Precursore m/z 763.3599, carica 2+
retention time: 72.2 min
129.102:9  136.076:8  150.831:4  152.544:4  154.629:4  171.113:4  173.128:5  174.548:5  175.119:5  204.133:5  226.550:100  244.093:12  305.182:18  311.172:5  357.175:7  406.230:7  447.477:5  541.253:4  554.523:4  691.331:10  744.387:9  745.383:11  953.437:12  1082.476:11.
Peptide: IGSSVEFDWC(cam)AVR - 0.90
Modifications: carbamidomethylation on C10
Calculated mass: 1524.7031 Da
Error: +1.4 ppm
Backbone bonds with an ion: 5 of 12
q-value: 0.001
Annotated peaks: 171.113 (b2), 175.119 (y1), 691.331 (y5), 953.437 (y7), 1082.476 (y8)

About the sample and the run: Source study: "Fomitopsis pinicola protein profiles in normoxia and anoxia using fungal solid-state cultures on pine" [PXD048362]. The analysed material came from Fomitopsis pinicola. Digested with trypsin. The instrument in this experiment was Orbitrap Exploris 480.